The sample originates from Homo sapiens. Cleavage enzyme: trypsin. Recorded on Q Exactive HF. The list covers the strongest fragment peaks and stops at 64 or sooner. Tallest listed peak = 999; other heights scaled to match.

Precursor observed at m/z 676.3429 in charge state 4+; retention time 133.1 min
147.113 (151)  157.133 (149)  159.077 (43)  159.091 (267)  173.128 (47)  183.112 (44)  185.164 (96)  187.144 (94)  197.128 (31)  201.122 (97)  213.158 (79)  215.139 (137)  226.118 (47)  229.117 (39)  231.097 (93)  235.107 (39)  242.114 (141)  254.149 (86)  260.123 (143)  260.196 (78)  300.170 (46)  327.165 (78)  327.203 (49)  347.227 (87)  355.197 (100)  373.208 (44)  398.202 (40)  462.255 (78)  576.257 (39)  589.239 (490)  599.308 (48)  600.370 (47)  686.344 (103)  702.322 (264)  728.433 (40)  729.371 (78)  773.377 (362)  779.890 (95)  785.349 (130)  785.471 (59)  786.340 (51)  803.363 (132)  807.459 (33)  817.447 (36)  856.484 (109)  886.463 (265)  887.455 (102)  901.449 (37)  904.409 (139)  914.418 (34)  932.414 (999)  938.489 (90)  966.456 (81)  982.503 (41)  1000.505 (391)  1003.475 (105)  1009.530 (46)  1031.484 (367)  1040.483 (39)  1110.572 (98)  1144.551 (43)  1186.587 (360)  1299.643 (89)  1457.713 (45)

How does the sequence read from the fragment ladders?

Neutral precursor mass: 2701.342 Da, from m/z 676.3429 at charge 4+.

Starting from water plus a proton (19.018), the y series reads from the C-terminus:
y1 147.113: +128.095 = K
y2 260.196: +113.083 = L/I
y3 347.227: +87.031 = S
y4 462.255: +115.028 = D
y5 599.308: +137.053 = H
y6 686.344: +87.036 = S
y7 773.377: +87.033 = S
y8 886.463: +113.086 = L/I
y9 1000.505: +114.042 = N
y10 1186.587: +186.082 = W
Subtract the last y ion from the whole peptide (MH+): 1515.76 = a gap of unknown composition

Stepping through the b ions from the N-terminus, beginning from a proton (1.007):
b? 589.239: +588.232 = a gap of unknown composition
b? 702.322: +113.083 = L/I
b? 803.363: +101.041 = T
b? 932.414: +129.051 = E
b? 1031.484: +99.070 = V
b? 1144.551: +113.067 = L/I

Between the cleavages of b 1144.551 and y 1186.587, by the precursor mass: 372.22 = a gap of unknown composition

The steps fix [588.232]LTEVL[372.22]WNLSSHDSLK, where a mass stands for residues that they leave open. L = Leu or Ile.

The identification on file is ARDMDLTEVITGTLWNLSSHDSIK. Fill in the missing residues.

- ARDMD: calculated 588.233, observed 588.232
- TGTL: calculated 372.201, observed 372.22
Total: 2701.338 Da calculated, 2701.342 Da from the precursor.

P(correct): 99%
Ions assigned: 147.11 = y1, 159.08 = internal TG, 159.09 = imm. W, 173.13 = internal LS-CO, 183.11 = internal LS-H2O, 185.16 = internal VI-CO, 187.14 = internal LT-CO, 197.13 = internal LT-H2O, 201.12 = internal LS, 213.16 = internal VI, 215.14 = internal LT, 229.12 = internal DL, 231.10 = internal TE, 242.11 = internal TGT-H2O, 260.12 = internal TGT, 260.20 = y2, 300.17 = internal LW, 347.23 = y3, 373.21 = internal ITGT, 462.26 = y4, 589.24 = b5, 599.31 = y5, 686.34 = y6, 702.32 = b6, 729.37 = y13(2+), 773.38 = y7, 779.89 = y14(2+), 785.35 = b7-H2O, 786.34 = b7-NH3, 803.36 = b7, 886.46 = y8, 901.45 = precursor(3+), 932.41 = b8, 982.50 = y9-H2O, 1000.51 = y9, 1031.48 = b9, 1144.55 = b10, 1186.59 = y10, 1457.71 = y13